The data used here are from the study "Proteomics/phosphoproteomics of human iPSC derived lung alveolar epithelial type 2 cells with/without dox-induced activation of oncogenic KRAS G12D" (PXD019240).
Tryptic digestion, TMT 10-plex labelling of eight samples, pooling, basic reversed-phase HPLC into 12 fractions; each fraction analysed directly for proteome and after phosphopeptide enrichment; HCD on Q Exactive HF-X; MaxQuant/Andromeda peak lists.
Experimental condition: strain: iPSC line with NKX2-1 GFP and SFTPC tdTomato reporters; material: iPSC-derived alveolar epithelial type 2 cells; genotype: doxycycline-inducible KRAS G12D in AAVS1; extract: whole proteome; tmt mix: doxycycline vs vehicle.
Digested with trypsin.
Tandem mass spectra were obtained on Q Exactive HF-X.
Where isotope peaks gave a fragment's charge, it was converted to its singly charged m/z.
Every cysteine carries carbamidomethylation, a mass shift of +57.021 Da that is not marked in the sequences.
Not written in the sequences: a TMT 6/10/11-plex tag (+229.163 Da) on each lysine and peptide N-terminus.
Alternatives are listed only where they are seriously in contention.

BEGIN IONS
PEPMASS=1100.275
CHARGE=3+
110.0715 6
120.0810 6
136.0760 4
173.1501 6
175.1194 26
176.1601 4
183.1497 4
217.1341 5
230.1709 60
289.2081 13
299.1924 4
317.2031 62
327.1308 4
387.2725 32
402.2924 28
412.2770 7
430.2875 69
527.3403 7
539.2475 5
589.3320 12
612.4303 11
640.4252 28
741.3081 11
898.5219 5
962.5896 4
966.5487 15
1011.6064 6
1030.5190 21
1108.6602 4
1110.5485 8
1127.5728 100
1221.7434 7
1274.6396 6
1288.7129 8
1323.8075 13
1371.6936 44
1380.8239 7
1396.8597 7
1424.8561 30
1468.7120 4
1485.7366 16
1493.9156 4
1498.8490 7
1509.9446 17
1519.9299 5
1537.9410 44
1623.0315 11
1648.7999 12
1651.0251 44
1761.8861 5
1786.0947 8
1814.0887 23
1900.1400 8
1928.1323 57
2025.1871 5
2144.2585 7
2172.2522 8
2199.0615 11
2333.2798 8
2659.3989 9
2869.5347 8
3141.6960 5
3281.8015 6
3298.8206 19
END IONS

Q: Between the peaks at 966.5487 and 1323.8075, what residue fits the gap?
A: Gap of 357.2588 observed, consistent with residue mass 357.2579 for lysine (K) with a TMT 6/10/11-plex tag.

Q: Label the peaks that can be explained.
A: 120.0810 = imm(F) | 136.0760 = imm(Y) | 175.1194 = y1 | 230.1709 = cleaved tag | 289.2081 = a1 | 317.2031 = b1 | 327.1308 = int PND | 387.2725 = y3 | 402.2924 = a2 | 412.2770 = b2-H2O | 430.2875 = b2 | 527.3403 = b3 | 539.2475 = int PPTNE | 589.3320 = y5 | 612.4303 = a4 | 640.4252 = b4 | 898.5219 = int PNDKTL | 966.5487 = b7 | 1030.5190 = y9 | 1110.5485 = y10-NH3 | 1127.5728 = y10 | 1274.6396 = y11 | 1323.8075 = b8 | 1371.6936 = y12 | 1396.8597 = a9 | 1424.8561 = b9 | 1468.7120 = y13-NH3 | 1485.7366 = y13 | 1509.9446 = a10 | 1519.9299 = b10-H2O | 1537.9410 = b10 | 1623.0315 = a11 | 1648.7999 = y14 | 1651.0251 = b11 | 1761.8861 = y15 | 1786.0947 = a12 | 1814.0887 = b12 | 1900.1400 = a13 | 1928.1323 = b13 | 2025.1871 = b14 | 2144.2585 = a15 | 2172.2522 = b15 | 2333.2798 = y18 | 2659.3989 = y21 | 2869.5347 = y23 | 3298.8206 = parent

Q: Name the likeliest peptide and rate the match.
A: SLPLPNDKTLLYNPFPPTNESDVIR 0.99

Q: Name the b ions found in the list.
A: b1, b2, b3, b4, b7, b8, b9, b10, b11, b12, b13, b14 and b15.

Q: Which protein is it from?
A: U3 small nucleolar RNA-associated protein 4 homolog (UTP4, Q969X6), residues 610 to 634.